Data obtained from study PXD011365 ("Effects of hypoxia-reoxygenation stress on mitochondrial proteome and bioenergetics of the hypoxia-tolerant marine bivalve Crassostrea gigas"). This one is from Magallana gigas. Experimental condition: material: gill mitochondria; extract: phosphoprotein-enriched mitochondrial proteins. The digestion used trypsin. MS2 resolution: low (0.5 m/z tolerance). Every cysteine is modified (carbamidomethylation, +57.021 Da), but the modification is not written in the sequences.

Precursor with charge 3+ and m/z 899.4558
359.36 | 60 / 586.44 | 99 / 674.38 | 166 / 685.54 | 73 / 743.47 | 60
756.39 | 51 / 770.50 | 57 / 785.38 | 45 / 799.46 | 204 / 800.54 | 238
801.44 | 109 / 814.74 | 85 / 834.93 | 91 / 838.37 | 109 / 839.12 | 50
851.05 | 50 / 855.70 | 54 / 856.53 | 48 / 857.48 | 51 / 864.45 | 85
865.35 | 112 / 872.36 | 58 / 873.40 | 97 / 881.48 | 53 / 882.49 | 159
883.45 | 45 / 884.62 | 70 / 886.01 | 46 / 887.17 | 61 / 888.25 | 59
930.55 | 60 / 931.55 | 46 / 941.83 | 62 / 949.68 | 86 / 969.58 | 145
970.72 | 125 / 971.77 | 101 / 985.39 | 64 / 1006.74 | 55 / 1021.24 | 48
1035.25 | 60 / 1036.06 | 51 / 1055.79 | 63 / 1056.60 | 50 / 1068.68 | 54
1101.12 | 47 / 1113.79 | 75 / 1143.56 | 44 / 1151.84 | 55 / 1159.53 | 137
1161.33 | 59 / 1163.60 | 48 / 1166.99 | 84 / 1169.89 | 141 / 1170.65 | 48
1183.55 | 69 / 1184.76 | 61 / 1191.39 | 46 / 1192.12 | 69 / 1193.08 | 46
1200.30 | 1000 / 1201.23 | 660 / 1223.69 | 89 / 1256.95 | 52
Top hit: SPIPTMETKPWNMDVAVNVNLPSR
P(correct): 0.99
Matched intensity: 43%
Bond coverage: 13 of 23
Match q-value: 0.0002
Order not fixed by the main ion series: S1-P2, M6-E7, K9-M13, A16-V17, N20-L21, P22-R24
Marked peaks:
359.36 | 60 (y3+) / 586.44 | 99 (y5+) / 674.38 | 166 (unassigned) / 685.54 | 73 (y6+) / 743.47 | 60 (unassigned)
756.39 | 51 (b7+) / 770.50 | 57 (unassigned) / 785.38 | 45 (unassigned) / 799.46 | 204 (y7+) / 800.54 | 238 (y21+++)
801.44 | 109 (unassigned) / 814.74 | 85 (b14++) / 834.93 | 91 (unassigned) / 838.37 | 109 (y22+++) / 839.12 | 50 (unassigned)
851.05 | 50 (unassigned) / 855.70 | 54 (unassigned) / 856.53 | 48 (unassigned) / 857.48 | 51 (b8+) / 864.45 | 85 (b15++)
865.35 | 112 (unassigned) / 872.36 | 58 (unassigned) / 873.40 | 97 (unassigned) / 881.48 | 53 (unassigned) / 882.49 | 159 (unassigned)
883.45 | 45 (unassigned) / 884.62 | 70 (unassigned) / 886.01 | 46 (unassigned) / 887.17 | 61 (unassigned) / 888.25 | 59 (unassigned)
930.55 | 60 (unassigned) / 931.55 | 46 (unassigned) / 941.83 | 62 (unassigned) / 949.68 | 86 (b17++) / 969.58 | 145 (y9+)
970.72 | 125 (unassigned) / 971.77 | 101 (unassigned) / 985.39 | 64 (unassigned) / 1006.74 | 55 (b18++) / 1021.24 | 48 (unassigned)
1035.25 | 60 (unassigned) / 1036.06 | 51 (unassigned) / 1055.79 | 63 (unassigned) / 1056.60 | 50 (unassigned) / 1068.68 | 54 (y10+)
1101.12 | 47 (y19++) / 1113.79 | 75 (unassigned) / 1143.56 | 44 (unassigned) / 1151.84 | 55 (y20++) / 1159.53 | 137 (unassigned)
1161.33 | 59 (unassigned) / 1163.60 | 48 (unassigned) / 1166.99 | 84 (unassigned) / 1169.89 | 141 (b21++) / 1170.65 | 48 (unassigned)
1183.55 | 69 (y11+) / 1184.76 | 61 (unassigned) / 1191.39 | 46 (unassigned) / 1192.12 | 69 (unassigned) / 1193.08 | 46 (unassigned)
1200.30 | 1000 (y21++) / 1201.23 | 660 (unassigned) / 1223.69 | 89 (unassigned) / 1256.95 | 52 (y22++)